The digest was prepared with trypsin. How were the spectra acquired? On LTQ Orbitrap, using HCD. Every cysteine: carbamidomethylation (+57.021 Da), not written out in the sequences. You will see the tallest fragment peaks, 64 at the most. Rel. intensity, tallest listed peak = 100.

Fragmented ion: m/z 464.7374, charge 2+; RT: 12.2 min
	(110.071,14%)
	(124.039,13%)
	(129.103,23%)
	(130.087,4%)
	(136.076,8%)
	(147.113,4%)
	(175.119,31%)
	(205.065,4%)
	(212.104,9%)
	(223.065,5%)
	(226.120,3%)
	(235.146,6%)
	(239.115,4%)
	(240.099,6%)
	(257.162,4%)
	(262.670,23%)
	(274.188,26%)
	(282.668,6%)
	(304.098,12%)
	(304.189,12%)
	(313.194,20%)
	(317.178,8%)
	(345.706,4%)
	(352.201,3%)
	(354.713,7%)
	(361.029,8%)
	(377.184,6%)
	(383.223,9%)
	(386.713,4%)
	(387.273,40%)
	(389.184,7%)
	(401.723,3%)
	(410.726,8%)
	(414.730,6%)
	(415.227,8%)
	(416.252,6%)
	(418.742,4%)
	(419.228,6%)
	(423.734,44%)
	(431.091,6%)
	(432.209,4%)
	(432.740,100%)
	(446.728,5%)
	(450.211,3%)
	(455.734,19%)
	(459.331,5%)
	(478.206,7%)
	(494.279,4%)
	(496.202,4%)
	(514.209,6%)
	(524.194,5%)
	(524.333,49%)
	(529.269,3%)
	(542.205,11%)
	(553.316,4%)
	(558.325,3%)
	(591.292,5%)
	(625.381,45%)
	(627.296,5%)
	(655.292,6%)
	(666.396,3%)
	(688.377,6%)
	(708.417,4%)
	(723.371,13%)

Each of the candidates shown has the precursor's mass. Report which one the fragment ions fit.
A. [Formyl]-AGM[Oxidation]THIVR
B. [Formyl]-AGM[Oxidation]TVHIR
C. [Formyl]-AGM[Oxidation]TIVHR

Answer: A

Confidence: 0.90
Identified fragments:
- 432.740: precursor-CH4SO++
- 524.333: y4+
- 625.381: y5+
- 387.273: y3+
- 175.119: y1+
- 274.188: y2+
- 262.670: y4++
- 313.194: y5++
- 455.734: precursor-H2O++
- 110.071: immonium H
- 304.189: y5-H2O++
- 304.098: b3+
- 542.205: b5+
- 383.223: y7-CH4SO++
- 415.227: y7++
- 354.713: y6-CH4SO++
- 478.206: b5-CH4SO+
- 655.292: b6+
- 240.099: b3-CH4SO+
- 514.209: a5+
- 524.194: b5-H2O+
- 627.296: a6+
- 591.292: b6-CH4SO+
- 257.162: y2-NH3+
- 708.417: y6-CH4SO+
- 386.713: y6++
- 205.065: GM[Oxidation] internal
- 239.115: TH internal
- 352.201: THI internal